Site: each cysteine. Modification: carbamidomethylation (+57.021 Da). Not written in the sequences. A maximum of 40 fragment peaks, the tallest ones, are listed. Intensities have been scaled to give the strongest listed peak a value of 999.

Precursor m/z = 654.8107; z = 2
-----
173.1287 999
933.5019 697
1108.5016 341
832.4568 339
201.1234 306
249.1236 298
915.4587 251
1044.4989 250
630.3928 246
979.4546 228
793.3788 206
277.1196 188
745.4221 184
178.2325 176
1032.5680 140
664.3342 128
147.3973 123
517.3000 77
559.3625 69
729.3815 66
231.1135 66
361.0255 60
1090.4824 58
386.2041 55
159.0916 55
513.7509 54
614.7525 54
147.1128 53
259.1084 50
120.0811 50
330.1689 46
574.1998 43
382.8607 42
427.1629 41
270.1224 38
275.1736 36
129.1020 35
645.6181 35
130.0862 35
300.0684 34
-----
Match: SIEWEM[Oxidation]LEQK
ID confidence: high, 99%
Chemical formula: C57H89N13O20S
Calculated monoisotopic mass: 1307.6068 Da
Precursor error: +0.1 ppm
Share of listed intensity explained: 52%
Bonds covered: 7 of 9
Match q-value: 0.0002
Precursor neutral mass: 1307.607 Da
Order taken from the database: S1-I2, L7-E8
Identified fragments: 173.13 a2, 1108.50 y8, 201.12 b2, 915.46 y7-CH4SO, 1044.50 y8-CH4SO, 979.45 y7, 793.38 y6, 664.33 y5, 517.30 y4, 729.38 y6-CH4SO, 1090.48 y8-H2O, 386.20 y3-H2O, 159.09 Imm-W, 147.11 y1, 330.17 b3, 275.17 y2, 129.10 y1-H2O, 130.09 y1-NH3

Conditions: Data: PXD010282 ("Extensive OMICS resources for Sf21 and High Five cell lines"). Species listed for the study: Spodoptera frugiperda and Trichoplusia ni. Experimental condition: strain: High Five; material: cells; extract: tryptic peptides, high pH reversed-phase prefractionated; method: MaxQuant Andromeda peak list, HCD FTMS. enzyme=trypsin. Fragments with a clear isotope pattern were recalculated as singly charged ions.